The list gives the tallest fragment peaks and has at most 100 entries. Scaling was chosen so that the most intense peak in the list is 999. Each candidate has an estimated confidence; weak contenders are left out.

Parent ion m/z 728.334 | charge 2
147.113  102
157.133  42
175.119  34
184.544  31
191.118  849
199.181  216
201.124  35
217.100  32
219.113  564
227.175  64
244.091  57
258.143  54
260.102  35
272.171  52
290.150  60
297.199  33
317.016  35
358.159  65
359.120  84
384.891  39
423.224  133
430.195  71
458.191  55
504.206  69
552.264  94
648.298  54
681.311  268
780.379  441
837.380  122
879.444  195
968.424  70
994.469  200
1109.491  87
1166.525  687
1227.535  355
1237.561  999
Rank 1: AFAGDDVVEEFEK (prob. 0.99)
Elemental formula: C65H94N14O24 | Theoretical neutral mass: 1454.6565 Da | Matched intensity: 77% | Bond coverage: 10 of 12 | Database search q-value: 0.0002 | Observed mass: 1454.653 Da
Peak identities:
* 147.11 = y1+
* 191.12 = a2+
* 219.11 = b2+
* 244.09 = internal AGD
* 258.14 = y2-H2O+
* 290.15 = b3+
* 358.16 = internal VEE
* 359.12 = internal AGDD
* 423.22 = y3+
* 552.26 = y4+
* 681.31 = y5+
* 780.38 = y6+
* 879.44 = y7+
* 994.47 = y8+
* 1109.49 = y9+
* 1166.53 = y10+
* 1237.56 = y11+

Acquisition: Species sampled: Arabidopsis thaliana. The sample was digested using trypsin.